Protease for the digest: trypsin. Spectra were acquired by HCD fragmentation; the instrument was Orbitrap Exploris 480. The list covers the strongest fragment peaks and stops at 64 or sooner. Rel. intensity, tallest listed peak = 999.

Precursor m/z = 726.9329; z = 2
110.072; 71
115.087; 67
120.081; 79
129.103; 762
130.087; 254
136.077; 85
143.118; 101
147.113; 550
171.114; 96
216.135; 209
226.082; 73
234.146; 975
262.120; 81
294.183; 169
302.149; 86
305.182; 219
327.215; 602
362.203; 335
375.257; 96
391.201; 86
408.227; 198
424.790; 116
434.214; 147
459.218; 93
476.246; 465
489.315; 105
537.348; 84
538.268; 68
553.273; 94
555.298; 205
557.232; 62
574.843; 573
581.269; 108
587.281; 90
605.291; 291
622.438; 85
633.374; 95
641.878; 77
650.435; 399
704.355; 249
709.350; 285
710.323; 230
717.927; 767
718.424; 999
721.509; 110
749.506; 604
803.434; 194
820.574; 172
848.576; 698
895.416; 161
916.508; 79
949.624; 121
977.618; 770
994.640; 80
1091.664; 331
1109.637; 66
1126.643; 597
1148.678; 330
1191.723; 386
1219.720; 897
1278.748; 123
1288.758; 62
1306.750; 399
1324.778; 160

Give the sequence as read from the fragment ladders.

Precursor m/z 726.9329 at 2+ works out to 1451.851 Da neutral mass.

y ions read from the C-terminal end; the starting point is water plus a proton (19.018):
y1 147.113: +128.095 = K
y2 234.146: +87.033 = S
y3 305.182: +71.036 = A
y4 362.203: +57.021 = G
y5 476.246: +114.043 = N
y6 605.291: +129.045 = E
y7 704.355: +99.064 = V
y8 803.434: +99.079 = V
y9 916.508: +113.074 = L/I
y11 1126.643: +210.135 = tentatively L/I + P, order unknown
Spacing between the final y ion and MH+: 326.22 = an open gap

Take a proton (1.007) as the start and read the b series from the N-terminus:
b2 171.114: +170.107 = tentatively A + V, or G + L/I, order unknown
b3 327.215: +156.101 = R
b5 537.348: +210.133 = tentatively L/I + P, order unknown
b6 650.435: +113.087 = L/I
b7 749.506: +99.071 = V
b8 848.576: +99.070 = V
b9 977.618: +129.042 = E
b10 1091.664: +114.046 = N
b11 1148.678: +57.014 = G
b12 1219.720: +71.042 = A
b13 1306.750: +87.030 = S
From the last b ion to the whole peptide (MH+ - H2O): 128.10 = K

Sequence with mass gaps: [170.107 Da]R[210.133 Da]LVVENGASK. L = Leu or Ile.

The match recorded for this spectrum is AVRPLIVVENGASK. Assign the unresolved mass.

AV weighs 170.106, for the gap of 170.107.
PL weighs 210.137, for the gap of 210.133.
The peptide's calculated mass is 1451.846 Da.

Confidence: 99%
Marked peaks: 129.10: y1-H2O; 130.09: y1-NH3; 143.12: a2; 147.11: y1; 171.11: b2; 216.14: y2-H2O; 234.15: y2; 305.18: y3; 327.22: b3; 362.20: y4; 375.26: b7++; 424.79: b8++; 459.22: y5-NH3; 476.25: y5; 489.32: b9++; 537.35: b5; 574.84: b11++; 587.28: y6-H2O; 605.29: y6; 622.44: a6; 633.37: y12-NH3++; 641.88: y12++; 650.44: b6; 704.36: y7; 717.93: p-H2O++; 718.42: p-NH3++; 721.51: a7; 749.51: b7; 803.43: y8; 820.57: a8; 848.58: b8; 916.51: y9; 949.62: a9; 977.62: b9; 1091.66: b10; 1109.64: y11-NH3; 1126.64: y11; 1148.68: b11; 1191.72: a12; 1219.72: b12; 1278.75: a13; 1288.76: b13-H2O; 1306.75: b13